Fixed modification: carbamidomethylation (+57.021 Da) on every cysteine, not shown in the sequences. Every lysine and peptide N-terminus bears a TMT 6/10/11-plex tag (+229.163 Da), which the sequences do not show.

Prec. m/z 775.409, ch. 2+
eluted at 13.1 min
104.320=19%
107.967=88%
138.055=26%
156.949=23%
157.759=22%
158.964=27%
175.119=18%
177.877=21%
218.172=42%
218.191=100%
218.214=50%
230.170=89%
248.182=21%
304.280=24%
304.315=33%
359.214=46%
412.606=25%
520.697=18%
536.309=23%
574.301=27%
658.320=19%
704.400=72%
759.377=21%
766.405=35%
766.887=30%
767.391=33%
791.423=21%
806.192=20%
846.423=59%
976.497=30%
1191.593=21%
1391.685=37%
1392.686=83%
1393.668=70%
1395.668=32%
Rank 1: ESQGQSPACK [0.99]
Modified residues: only the fixed ones | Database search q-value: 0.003 | Order not fixed by the main ion series: S2-Q3, G4-Q5, P7-A8, C9-K10
Annotated peaks: 230.17 intact tag, 359.21 b1, 536.31 y2, 574.30 b3, 704.40 y4, 759.38 b5, 766.41 p-H2O++, 766.89 p-NH3++, 767.39 p-NH3++ isotope, 791.42 y5, 846.42 b6, 976.50 y7, 1191.59 y9

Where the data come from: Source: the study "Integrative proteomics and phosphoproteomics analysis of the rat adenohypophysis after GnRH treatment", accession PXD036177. Taxon: Rattus norvegicus. Conditions of this sample: material: adenohypophysis; multiplexed conditions: negative control and GnRH (gonadorelin) treated. Peptides were generated by digestion with trypsin. These are HCD spectra acquired on Q Exactive HF.